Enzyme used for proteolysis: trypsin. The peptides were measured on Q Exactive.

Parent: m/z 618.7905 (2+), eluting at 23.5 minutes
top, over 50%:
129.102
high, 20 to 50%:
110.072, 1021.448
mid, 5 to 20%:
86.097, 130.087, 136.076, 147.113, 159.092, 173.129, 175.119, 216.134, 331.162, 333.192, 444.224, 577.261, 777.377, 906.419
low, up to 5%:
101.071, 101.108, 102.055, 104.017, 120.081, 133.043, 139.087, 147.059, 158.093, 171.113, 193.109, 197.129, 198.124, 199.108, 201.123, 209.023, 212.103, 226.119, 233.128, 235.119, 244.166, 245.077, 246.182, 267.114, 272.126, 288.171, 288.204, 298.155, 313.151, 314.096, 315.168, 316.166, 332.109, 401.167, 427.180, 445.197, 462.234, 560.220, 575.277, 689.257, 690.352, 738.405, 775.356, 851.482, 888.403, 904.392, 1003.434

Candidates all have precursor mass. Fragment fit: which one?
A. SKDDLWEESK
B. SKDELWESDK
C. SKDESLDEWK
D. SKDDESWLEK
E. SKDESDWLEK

C fits best. b and y ions matched in the spectrum: 7 for A, 8 for B, 13 for C, 6 for D and 8 for E.

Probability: 0.99
Peak identities: 86.097 (Imm-L/I); 101.108 (Imm-K); 102.055 (Imm-E); 129.102 (y(1)-18); 130.087 (y(1)-17); 147.113 (y(1)); 159.092 (Imm-W); 173.129 (internal-SL-28); 198.124 (b(2)-18); 199.108 (b(2)-17); 201.123 (internal-SL); 216.134 (b(2)); 245.077 (internal-DE); 313.151 (b(3)-18); 314.096 (internal-DES-18); 316.166 (y(2)-17); 331.162 (b(3)); 332.109 (internal-DES); 333.192 (y(2)); 444.224 (y(3)-18); 445.197 (y(7)-17^2); 462.234 (y(3)); 575.277 (y(9)^2); 577.261 (y(4)); 690.352 (y(5)); 775.356 (b(7)); 777.377 (y(6)); 888.403 (y(7)-18); 904.392 (b(8)); 906.419 (y(7)); 1003.434 (y(8)-18); 1021.448 (y(8))